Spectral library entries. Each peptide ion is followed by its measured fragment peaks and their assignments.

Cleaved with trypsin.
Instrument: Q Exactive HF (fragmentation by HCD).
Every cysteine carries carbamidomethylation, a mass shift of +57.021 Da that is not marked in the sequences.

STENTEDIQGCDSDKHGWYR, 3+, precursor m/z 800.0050
[171.08, 52] <b2-H2O>
[175.12, 16] <y1>
[189.09, 44] <b2>
[203.10, 9]
[216.10, 12] <int. NT>
[226.08, 9] <int. EN-H2O>
[244.09, 11] <int. EN>
[300.12, 38] <b3-H2O>
[327.13, 10]
[338.18, 12] <y2>
[346.12, 12] <int. TED>
[359.67, 9] <y5^2>
[524.75, 11] <y8^2>
[533.22, 12] <b5>
[571.31, 11]
[581.28, 45] <y4>
[688.28, 11]
[690.79, 94] <y11^2>
[718.34, 50] <y5>
[719.33, 18]
[725.30, 9]
[725.63, 17]
[731.31, 13]
[731.63, 17]
[737.30, 9]
[745.80, 14] <y12-H2O^2>
[746.31, 60] <y12-NH3^2>
[754.82, 58] <y12^2>
[782.29, 10]
[784.81, 9]
[785.30, 16]
[788.32, 13]
[790.30, 12]
[790.82, 17]
[793.99, 13] <prec-H2O^3>
[794.34, 25] <prec-H2O^3+i>
[794.66, 13]
[811.36, 61] <y13^2>
[846.43, 38] <y6>
[860.36, 15] <y14-NH3^2>
[868.87, 100] <y14^2>
[869.86, 18]
[924.39, 25] <y15-H2O^2>
[933.39, 96] <y15^2>
[961.44, 9]
[974.91, 13] <y16-H2O^2>
[983.92, 72] <y16^2>
[1023.40, 10]
[1031.93, 14] <y17-H2O^2>
[1032.43, 61] <y17-NH3^2>
[1040.94, 98] <y17^2>
[1048.48, 23] <y8>
[1049.50, 9]
[1087.43, 11]
[1087.93, 24]
[1096.45, 34] <y18-H2O^2>
[1105.46, 51] <y18^2>
[1163.51, 16] <y9>
[1323.54, 9] <y10>
[1380.57, 45] <y11>
[1381.55, 24]
[1491.59, 9] <y12-NH3>
[1508.63, 12] <y12>
[2416.94, 9]
Confidence in the match: 0.99

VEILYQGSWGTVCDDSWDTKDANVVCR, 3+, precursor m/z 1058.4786
[229.12, 56] <b2>
[249.16, 9] <int. LY-CO>
[277.15, 9] <int. LY>
[335.15, 62] <y2>
[342.20, 62] <b3>
[391.09, 11] <int. CDD>
[434.22, 80] <y3>
[438.23, 10]
[455.29, 21] <b4>
[505.27, 17]
[533.28, 24] <y4>
[618.35, 16] <b5>
[647.32, 54] <y5>
[718.36, 61] <y6>
[746.40, 14] <b6>
[779.22, 13]
[833.39, 57] <y7>
[872.44, 9] <b8-H2O>
[927.35, 14]
[930.42, 17]
[947.43, 100]
[1049.44, 17] <y18^2>
[1060.52, 64]
[1061.51, 34]
[1076.53, 11] <b9>
[1086.51, 18]
[1142.47, 16] <y19^2>
[1157.53, 21]
[1158.53, 22]
[1159.51, 13]
[1175.55, 91]
[1179.11, 9]
[1214.52, 23] <y21^2>
[1216.57, 9]
[1217.58, 10] <b11-NH3>
[1224.07, 10]
[1224.58, 24]
[1225.53, 11]
[1270.02, 10] <y22-NH3^2>
[1290.62, 17]
[1315.64, 11] <b12-H2O>
[1331.69, 11]
[1334.65, 8]
[1343.62, 21]
[1346.60, 11] <y11-NH3>
[1360.06, 11] <y23^2>
[1361.63, 25] <b24-H2O^2>
[1363.61, 12]
[1414.66, 12]
[1415.65, 13]
[1448.65, 22]
[1450.62, 10]
[1461.78, 12]
[1462.79, 12]
[1563.65, 9]
[1565.66, 10]
[1644.65, 10]
[1662.66, 8]
[1678.68, 9]
[1679.71, 16]
[1822.71, 9] <y15-H2O>
[1838.71, 14]
[1839.74, 17]
[1840.71, 12]
Confidence in the match: 0.99

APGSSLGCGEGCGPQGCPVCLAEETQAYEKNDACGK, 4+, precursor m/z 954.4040
[283.14, 11] <int. GPQ>
[300.17, 3]
[313.15, 3] <b4>
[357.16, 5] <int. CPV>
[364.16, 6] <y3>
[435.20, 8] <y4>
[443.17, 4] <int. CGPQ>
[495.26, 3] <b6-H2O>
[500.19, 5]
[513.27, 10] <b6>
[550.22, 6] <y5>
[570.29, 3] <b7>
[664.27, 5] <y6>
[728.33, 16] <y19^3>
[730.31, 11] <b8>
[736.79, 17]
[782.00, 7]
[787.34, 4] <b9>
[792.37, 6] <y7>
[821.84, 6] <y14^2>
[857.37, 10] <y15^2>
[870.05, 4]
[875.72, 13] <y23^3>
[876.70, 6]
[894.73, 7] <y24^3>
[903.32, 4]
[913.91, 6] <y16^2>
[916.38, 21] <b10>
[921.41, 7] <y8>
[973.40, 9] <b11>
[985.41, 4] <y17-NH3^2>
[993.93, 24] <y17^2>
[1028.45, 3]
[1043.46, 7] <y18^2>
[1082.98, 5] <y19-H2O^2>
[1083.48, 7] <y19-NH3^2>
[1084.47, 12] <y9>
[1091.99, 100] <y19^2>
[1093.97, 8]
[1099.47, 4]
[1105.44, 4] <a12>
[1115.42, 6] <b12-H2O>
[1133.43, 24] <b12>
[1155.51, 10] <y10>
[1163.48, 3] <y20-NH3^2>
[1172.01, 15] <y20^2>
[1172.49, 24]
[1173.47, 10]
[1190.45, 34] <b13>
[1200.52, 31] <y21^2>
[1256.04, 7] <y22-NH3^2>
[1283.58, 4] <y11>
[1313.07, 8] <y23^2>
[1341.58, 7] <y24^2>
[1384.61, 7] <y12>
[1415.56, 6] <b15>
[1472.59, 4] <b16>
[1473.60, 4] <b16+i>
[1513.66, 6] <y13>
[1615.59, 3] <b17-NH3>
[1632.62, 7] <b17>
[1642.69, 6] <y14>
[1713.73, 6] <y15>
[1714.70, 5]
Confidence in the match: 0.98